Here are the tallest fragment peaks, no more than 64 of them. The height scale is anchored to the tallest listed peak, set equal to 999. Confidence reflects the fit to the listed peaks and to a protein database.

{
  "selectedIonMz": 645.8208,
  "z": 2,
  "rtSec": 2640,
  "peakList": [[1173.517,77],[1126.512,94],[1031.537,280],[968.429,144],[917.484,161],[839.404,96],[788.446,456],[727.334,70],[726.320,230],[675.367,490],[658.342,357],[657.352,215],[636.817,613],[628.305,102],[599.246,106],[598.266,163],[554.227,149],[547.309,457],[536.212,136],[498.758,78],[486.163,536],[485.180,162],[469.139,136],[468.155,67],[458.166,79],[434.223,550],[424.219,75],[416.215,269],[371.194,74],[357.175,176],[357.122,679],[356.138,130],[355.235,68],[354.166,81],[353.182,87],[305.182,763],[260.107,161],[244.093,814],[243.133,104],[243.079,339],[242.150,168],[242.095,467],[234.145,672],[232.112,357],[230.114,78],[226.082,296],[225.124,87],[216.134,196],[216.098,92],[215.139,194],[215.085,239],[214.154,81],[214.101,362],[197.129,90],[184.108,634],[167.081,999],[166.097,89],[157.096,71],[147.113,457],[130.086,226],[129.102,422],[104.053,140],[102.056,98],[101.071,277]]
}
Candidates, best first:
* QMNEIQIEASK (99%)
Theoretical neutral mass: 1289.6286 Da
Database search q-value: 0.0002
Source protein: Leucine-rich repeat-containing protein DDB_G0290503 isoform X1 (LOC106569441, A0ABM3CUI0)
Neutral mass: 1289.627 Da
Peak labels: a1 101.07, Imm-E 102.06, Imm-M 104.05, y1-H2O 129.10, y1-NH3 130.09, y1 147.11, int IQ-CO 214.15, int EI-CO 215.14, int NE-CO 216.10, y2-H2O 216.13, int EI-H2O 225.12, int NE-H2O 226.08, a2 232.11, y2 234.15, b2-H2O 242.10, int IQ 242.15, b2-NH3 243.08, int EI 243.13, int NE 244.09, b2 260.11, y3 305.18, int EIQ-H2O 353.18, int IQI 355.24, b3-H2O 356.14, b3-NH3 357.12, int NEI 357.18, int EIQ 371.19, y4-H2O 416.22, y4 434.22, b4-H2O 485.18, b4-NH3 486.16, y5 547.31, b5-H2O 598.27, b5-NH3 599.25, prec-H2O(2+) 636.82, y6-H2O 657.35, y6-NH3 658.34, y6 675.37, b6-H2O 726.32, y7 788.45, b7-H2O 839.40, y8 917.48, y9 1031.54, b10-H2O 1126.51

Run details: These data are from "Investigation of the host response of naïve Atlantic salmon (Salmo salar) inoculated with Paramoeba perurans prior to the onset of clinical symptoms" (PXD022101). Sample origin: Salmo salar. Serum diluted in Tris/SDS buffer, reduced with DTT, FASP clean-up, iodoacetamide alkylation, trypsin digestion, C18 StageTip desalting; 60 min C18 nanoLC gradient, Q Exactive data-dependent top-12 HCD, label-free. Sample details: material: blood serum. The peptides result from digestion with trypsin. MS instrument: Q Exactive | fragmentation: HCD.